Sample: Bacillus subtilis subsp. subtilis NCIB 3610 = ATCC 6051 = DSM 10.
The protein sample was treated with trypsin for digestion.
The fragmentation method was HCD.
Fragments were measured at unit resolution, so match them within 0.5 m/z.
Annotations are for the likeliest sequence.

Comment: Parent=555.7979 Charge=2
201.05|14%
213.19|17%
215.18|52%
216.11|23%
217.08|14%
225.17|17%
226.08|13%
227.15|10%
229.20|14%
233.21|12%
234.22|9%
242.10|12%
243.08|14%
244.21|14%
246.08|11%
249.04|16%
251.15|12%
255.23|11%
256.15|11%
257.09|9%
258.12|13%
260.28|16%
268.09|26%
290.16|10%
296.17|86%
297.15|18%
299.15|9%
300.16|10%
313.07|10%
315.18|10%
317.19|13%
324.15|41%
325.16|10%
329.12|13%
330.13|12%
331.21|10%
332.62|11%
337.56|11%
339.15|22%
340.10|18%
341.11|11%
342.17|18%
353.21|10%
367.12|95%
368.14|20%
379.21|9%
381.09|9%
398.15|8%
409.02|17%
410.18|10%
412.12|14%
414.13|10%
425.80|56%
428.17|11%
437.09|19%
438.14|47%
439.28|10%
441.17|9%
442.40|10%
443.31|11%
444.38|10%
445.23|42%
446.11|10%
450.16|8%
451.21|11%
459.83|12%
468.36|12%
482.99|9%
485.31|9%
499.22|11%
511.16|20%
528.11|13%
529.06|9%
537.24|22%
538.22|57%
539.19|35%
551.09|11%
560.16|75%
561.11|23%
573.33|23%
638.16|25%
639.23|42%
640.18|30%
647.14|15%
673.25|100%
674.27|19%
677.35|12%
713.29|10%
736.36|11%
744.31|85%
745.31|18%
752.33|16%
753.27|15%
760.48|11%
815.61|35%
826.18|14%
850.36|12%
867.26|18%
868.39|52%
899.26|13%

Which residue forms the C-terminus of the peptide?
R = arginine.

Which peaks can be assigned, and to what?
{"y_2+ +AR": 246.08, "y_3+ +A": 317.19, "y_4+ +Q": 445.23, "y_5+ +D": 560.16, "y_6+ +L": 673.25, "y_7+ +A": 744.31, "b_3+ +(-17.03)-QAL": 296.17, "b_4+ +A": 367.12, "b_5+ +A": 438.14, "y_3-H2O+": 299.15, "y_4-NH3+": 428.17, "a_3+": 268.09, "a_4+": 339.15, "b_4+ M+1": 368.14, "b_5+ M+1": 439.28, "y_4+ M+1": 446.11, "y_5+ M+1": 561.11, "y_6+ M+1": 674.27, "y_7+ M+1": 745.31}

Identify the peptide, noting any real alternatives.
(-17.03)-QALAALDQAAR (0.99)

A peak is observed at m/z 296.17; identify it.
The peak at m/z 296.17 comes from b_3+, that is, the first 3 residues (QAL), charge 1+.

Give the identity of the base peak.
The peak at m/z 673.25 is y_6+: the last 6 residues (LDQAAR), charge 1+.